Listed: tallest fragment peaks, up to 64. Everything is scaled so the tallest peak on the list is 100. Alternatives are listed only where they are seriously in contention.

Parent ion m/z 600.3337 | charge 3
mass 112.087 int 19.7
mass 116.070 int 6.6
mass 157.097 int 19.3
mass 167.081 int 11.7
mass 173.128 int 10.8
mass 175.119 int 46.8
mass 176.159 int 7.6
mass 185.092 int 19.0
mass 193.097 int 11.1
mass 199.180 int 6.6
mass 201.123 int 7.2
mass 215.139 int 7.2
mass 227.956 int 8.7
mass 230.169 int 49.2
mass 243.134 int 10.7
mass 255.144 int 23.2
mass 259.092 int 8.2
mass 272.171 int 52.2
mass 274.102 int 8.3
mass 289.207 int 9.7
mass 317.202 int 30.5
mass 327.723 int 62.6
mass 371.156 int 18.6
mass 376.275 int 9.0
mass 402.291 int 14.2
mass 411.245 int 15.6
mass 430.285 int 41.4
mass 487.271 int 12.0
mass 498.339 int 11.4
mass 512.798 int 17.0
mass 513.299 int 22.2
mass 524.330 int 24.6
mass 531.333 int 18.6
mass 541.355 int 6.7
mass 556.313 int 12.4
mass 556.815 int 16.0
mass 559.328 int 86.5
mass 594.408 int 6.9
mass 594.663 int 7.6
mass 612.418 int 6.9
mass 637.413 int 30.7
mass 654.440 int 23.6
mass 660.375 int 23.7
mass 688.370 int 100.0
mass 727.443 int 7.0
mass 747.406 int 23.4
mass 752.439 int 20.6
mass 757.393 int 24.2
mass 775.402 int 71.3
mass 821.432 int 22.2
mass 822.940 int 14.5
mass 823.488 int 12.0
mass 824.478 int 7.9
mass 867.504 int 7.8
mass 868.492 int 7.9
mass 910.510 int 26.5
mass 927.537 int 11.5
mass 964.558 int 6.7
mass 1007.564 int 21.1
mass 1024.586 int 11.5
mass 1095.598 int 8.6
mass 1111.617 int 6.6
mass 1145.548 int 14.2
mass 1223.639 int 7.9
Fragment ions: y1 +R (175.119) | y2 +P (272.171) | y4 +LR (541.355) | y5 +L (654.440) | y5++ (327.723) | y8 +SAD (927.537) | y9 +P (1024.586) | y9++ (512.798) | y10 +S (1111.617) | y10++ (556.313) | b1 +(tmt)-S (317.202) | b2 +L (430.285) | b3 +E (559.328) | b4 +E (688.370) | b5 +S (775.402) | b9 (1145.548) | y2-NH3 (255.144) | y3-NH3 (411.245) | y4-NH3 (524.330) | y5-NH3 (637.413) | y6-NH3 (752.439) | y8-NH3 (910.510) | y9-NH3 (1007.564) | y11-NH3 (1223.639) | b5-H2O (757.393) | a1 (289.207) | a2 (402.291) | a3 (531.333) | a4 (660.375) | a5 (747.406) | prec-NH3+++ (594.663) | int SP-CO (157.097) | int SP-H2O (167.081) | int SP (185.092) | int LE-CO (215.139) | int LE (243.134) | int EE (259.092) | int SAD (274.102) | int PSAD (371.156) | immonium R-NH3 (112.087) | whole tag (230.169) | y10++ M+1 (556.815)
Candidates, best first: {"(tmt)-SLEESPSADLLRPR": 0.99}
Chemical formula: C74[13C]4H132N21[15N]O26; Calculated mass: 1797.9788 Da; Mass error: +0.3 ppm; Intensity explained: 83%; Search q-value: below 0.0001; Precursor neutral mass: 1797.979 Da; Residues the ladder does not order: S7-D9, L11-R12

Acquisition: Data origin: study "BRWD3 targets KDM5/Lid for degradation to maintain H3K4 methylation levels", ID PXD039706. Species sampled: Drosophila melanogaster. Experimental condition: material: embryos; time: 18-24 h after egg laying; extract: anti-HA immunoprecipitation; mixed conditions: BRWD3-HA IP and Oregon-R control IP, 3 replicates each. The sample was digested using trypsin. MS/MS on Orbitrap Fusion, fragmentation by HCD.